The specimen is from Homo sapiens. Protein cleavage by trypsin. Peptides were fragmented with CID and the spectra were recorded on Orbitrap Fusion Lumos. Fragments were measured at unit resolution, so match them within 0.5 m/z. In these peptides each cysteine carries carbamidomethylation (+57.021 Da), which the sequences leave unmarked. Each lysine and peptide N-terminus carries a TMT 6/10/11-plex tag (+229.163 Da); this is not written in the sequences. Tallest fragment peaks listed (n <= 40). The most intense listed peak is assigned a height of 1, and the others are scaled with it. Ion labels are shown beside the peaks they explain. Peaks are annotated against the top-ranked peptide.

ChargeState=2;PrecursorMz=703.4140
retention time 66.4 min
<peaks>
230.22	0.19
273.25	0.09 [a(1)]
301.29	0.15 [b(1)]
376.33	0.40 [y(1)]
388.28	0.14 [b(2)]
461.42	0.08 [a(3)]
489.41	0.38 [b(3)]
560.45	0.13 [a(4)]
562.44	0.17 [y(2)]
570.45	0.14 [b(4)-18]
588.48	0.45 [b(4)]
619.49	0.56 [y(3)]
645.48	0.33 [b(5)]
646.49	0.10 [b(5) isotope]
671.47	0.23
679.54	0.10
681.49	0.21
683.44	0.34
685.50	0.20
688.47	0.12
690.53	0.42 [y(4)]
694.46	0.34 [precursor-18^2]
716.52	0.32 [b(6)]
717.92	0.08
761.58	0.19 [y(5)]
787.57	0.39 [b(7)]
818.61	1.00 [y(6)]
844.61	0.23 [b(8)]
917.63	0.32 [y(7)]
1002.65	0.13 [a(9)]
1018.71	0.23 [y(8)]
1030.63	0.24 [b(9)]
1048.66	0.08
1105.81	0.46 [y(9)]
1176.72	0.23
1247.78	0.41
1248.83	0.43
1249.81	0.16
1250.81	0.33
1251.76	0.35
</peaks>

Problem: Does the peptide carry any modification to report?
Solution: Negative.

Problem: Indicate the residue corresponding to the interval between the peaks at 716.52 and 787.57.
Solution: Taking the difference yields 71.05, in agreement with alanine (A), residue mass 71.04.

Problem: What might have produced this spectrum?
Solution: ASTVGAAGWK, 99%

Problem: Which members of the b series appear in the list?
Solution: b1, b2, b3, b4, b5, b6, b7, b8 and b9.

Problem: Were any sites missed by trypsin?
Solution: The peptide contains none.